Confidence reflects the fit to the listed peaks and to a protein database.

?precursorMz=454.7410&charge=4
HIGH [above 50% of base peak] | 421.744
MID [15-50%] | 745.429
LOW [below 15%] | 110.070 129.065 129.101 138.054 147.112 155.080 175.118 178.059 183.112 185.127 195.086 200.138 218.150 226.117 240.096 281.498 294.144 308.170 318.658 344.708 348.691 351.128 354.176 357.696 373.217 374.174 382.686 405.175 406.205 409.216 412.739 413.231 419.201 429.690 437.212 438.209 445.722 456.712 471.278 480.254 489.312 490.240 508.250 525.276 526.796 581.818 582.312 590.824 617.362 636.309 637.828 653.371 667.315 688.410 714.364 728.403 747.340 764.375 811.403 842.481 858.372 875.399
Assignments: y1 = 147.112 | y4 = 489.312 | y6 = 688.410 | y6^2 = 344.708 | y7 = 745.429 | y7^2 = 373.217 | y8 = 842.481 | y8^2 = 421.744 | y8^3 = 281.498 | y9^2 = 471.278 | y10^2 = 526.796 | y11^2 = 590.824 | b2 = 195.086 | b3 = 308.170 | b4 = 437.212 | b5 = 508.250 | b6 = 636.309 | b6^2 = 318.658 | b7^2 = 382.686 | b8 = 875.399 | y1-18 = 129.101 | y7-17 = 728.403 | y8-18^2 = 412.739 | y8-17^2 = 413.231 | y11-18^2 = 581.818 | y11-17^2 = 582.312 | b4-18 = 419.201 | b5-18 = 490.240 | b7-17 = 747.340 | b7-17^2 = 374.174 | b8-17 = 858.372 | b8-17^2 = 429.690 | a4 = 409.216 | a5 = 480.254 | int GA = 129.065 | int PG = 155.080 | int PGA = 226.117 | int QQ[Ammonia-loss] = 240.096 | int PGAQ = 354.176 | immonium H = 110.070
Ranking: {"GHLEAQQQ[Ammonia-loss]VPGAQSVRK": "moderate", "GHLEAQQ[Ammonia-loss]QVPGAQSVRK": "very low"}
The fragments leave the site open.
Measured neutral mass: 1814.935 Da

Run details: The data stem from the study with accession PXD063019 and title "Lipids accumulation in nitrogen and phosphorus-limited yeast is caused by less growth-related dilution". The study's record names Yarrowia lipolytica and Rhodotorula toruloides. Experimental condition: strain: IFO0880; material: cells; method: label-free data-dependent acquisition, Orbitrap Fusion Lumos. Protease for the digest: trypsin. MS2 fragmentation method: HCD.